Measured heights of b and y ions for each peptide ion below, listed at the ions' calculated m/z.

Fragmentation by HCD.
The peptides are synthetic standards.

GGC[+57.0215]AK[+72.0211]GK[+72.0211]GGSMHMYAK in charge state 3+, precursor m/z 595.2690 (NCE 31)
115.050; 43 b2
147.113; 100 y1
218.150; 54 y2
275.081; 9 b3
325.160; 23 y5++
346.118; 5 b4
381.213; 46 y3
390.680; 3 y6++
462.707; 2 y8++
491.218; 38 y9++
512.254; 31 y4
591.276; 25 y10++
603.255; 23 b6
619.786; 88 y11++
649.313; 34 y5
702.297; 2 b13++
719.844; 65 y12++
755.363; 39 y13++
780.353; 11 y6
803.372; 11 b7
863.889; 7 y15++
867.385; 16 y7
924.407; 30 y8
981.428; 93 y9
1004.447; 7 b10
1181.544; 10 y10
1238.566; 34 y11

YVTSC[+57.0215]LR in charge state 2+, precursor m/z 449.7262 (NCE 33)
175.119; 9 y1
263.139; 7 b2
268.136; 1 y4++
288.203; 2 y2
364.187; 1 b3
448.234; 4 y3
535.266; 14 y4
636.313; 100 y5
735.382; 16 y6

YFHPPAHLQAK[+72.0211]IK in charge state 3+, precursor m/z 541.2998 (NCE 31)
147.113; 16 y1
260.197; 7 y2
311.139; 3 b2
357.174; 1 b6++
386.750; 1 y6++
425.703; 5 b7++
448.198; 22 b3
455.279; 4 y7++
460.313; 2 y3
482.245; 2 b8++
490.798; 2 y8++
531.350; 8 y4
539.324; 15 y9++
545.251; 1 b4
546.275; 5 b9++
581.793; 1 b10++
587.851; 100 y10++
642.303; 1 b5
656.380; 5 y11++
659.409; 9 y5
681.851; 1 b11++
713.341; 5 b6
729.914; 1 y12++
738.393; 2 b12++
772.493; 5 y6
850.399; 4 b7
909.552; 5 y7
963.484; 1 b8
980.589; 2 y8
1077.641; 4 y9
1162.579; 1 b10
1174.694; 2 y10
1362.695; 1 b11

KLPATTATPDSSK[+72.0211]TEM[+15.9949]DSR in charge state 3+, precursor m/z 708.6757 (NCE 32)
175.119; 100 y1
242.186; 27 b2
262.151; 35 y2
377.178; 10 y3
377.655; 7 y6++
410.276; 2 b4
477.713; 9 y7++
511.324; 2 b5
521.229; 3 y8++
524.213; 20 y4
564.745; 3 y9++
612.372; 4 b6
653.256; 30 y5
670.785; 20 y11++
683.409; 15 b7
721.309; 1 y12++
754.304; 58 y6
784.456; 27 b8
807.352; 4 y14++
954.420; 17 y7
1041.452; 7 y8
1083.568; 5 b11
1128.484; 9 y9
1170.600; 4 b12
1340.563; 3 y11